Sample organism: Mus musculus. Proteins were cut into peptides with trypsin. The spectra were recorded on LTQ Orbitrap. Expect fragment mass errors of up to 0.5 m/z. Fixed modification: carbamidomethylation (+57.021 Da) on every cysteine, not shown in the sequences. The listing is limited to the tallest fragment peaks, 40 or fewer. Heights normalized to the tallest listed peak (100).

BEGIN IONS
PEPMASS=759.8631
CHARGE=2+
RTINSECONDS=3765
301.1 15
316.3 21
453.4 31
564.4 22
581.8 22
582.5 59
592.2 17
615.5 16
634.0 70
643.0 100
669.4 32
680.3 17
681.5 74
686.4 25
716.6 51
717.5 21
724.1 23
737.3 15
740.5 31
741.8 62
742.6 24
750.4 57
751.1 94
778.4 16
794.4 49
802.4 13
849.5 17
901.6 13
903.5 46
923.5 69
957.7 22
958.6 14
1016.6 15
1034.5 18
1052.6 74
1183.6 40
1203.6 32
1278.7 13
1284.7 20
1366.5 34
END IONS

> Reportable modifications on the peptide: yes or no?
Yes. To be listed: a heavy SILAC label on K12.

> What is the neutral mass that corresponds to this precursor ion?
Take the m/z, subtract 1.00728, multiply what remains by 2, and you get 1517.712 Da.

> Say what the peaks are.
m/z 316.3: y2 +YK(+6)
m/z 453.4: y3 +H
m/z 582.5: y4 +E
m/z 681.5: y5 +V
m/z 794.4: y6 +L
m/z 923.5: y7 +E
m/z 1052.6: y8 +E
m/z 1183.6: y9 +M
m/z 592.2: y9^2
m/z 1284.7: y10 +T
m/z 643.0: y10^2
m/z 686.4: y11^2 +S
m/z 1203.6: b10
m/z 1366.5: b11 +Y
m/z 564.4: y4-H2O
m/z 1034.5: y8-H2O
m/z 751.1: precursor-H2O^2

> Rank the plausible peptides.
FSTMEELVEHYK(+6)
Confidence in the match: 99%

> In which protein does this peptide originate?
SH2/SH3 adapter protein Nck1 (Nck1, Q99M51), residues 346 to 357; number of other genes with the same peptide: 1.

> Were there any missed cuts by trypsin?
Missed sites: 0.